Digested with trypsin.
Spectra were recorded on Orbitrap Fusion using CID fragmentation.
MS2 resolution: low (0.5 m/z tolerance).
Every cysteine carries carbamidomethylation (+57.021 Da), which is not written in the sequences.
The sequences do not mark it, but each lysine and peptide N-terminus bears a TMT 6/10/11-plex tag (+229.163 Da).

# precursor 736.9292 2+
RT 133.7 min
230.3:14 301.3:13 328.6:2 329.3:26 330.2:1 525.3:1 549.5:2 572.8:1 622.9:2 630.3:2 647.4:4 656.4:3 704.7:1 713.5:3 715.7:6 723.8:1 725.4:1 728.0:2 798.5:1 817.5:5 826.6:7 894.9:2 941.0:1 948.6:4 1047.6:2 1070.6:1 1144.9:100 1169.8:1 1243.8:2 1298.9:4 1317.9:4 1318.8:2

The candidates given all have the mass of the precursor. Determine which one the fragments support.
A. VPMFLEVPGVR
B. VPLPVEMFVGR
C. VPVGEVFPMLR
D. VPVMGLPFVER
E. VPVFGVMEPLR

Pick D, VPVMGLPFVER.

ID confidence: 0.99
Peak annotations: 301.3 -> a1 | 329.3 -> b1 | 630.3 -> y5-NH3 | 647.4 -> y5 | 656.4 -> b4 | 713.5 -> b5 | 728.0 -> parent-H2O²⁺ | 817.5 -> y7 | 826.6 -> b6 | 948.6 -> y8 | 1070.6 -> b8 | 1144.9 -> y10 | 1169.8 -> b9 | 1298.9 -> b10